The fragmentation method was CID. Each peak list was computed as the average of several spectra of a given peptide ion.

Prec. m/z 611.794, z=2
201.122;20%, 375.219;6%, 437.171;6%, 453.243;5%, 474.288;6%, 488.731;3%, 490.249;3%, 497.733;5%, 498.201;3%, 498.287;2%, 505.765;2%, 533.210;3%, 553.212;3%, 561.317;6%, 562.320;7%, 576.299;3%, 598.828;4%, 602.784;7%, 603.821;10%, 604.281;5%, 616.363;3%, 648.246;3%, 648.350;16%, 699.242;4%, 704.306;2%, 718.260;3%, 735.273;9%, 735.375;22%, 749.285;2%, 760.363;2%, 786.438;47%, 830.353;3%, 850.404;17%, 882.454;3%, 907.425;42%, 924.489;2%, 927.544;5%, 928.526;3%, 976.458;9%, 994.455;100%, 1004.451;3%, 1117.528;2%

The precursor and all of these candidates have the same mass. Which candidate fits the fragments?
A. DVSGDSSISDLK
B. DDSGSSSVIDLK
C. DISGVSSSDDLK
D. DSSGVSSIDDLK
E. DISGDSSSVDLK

Candidate E. How many b and y ions match? 2 for A, 3 for B, 6 for C, 3 for D and 10 for E.

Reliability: 99%
Fragment matches: 375.219 y3 | 474.288 y4 | 561.317 y5 | 648.350 y6 | 735.375 y7 | 850.404 y8 | 907.425 y9 | 994.455 y10 | 497.733 y10++ | 749.285 b8 | 488.731 y10-H2O++ | 201.122 a2 | 602.784 prec-H2O++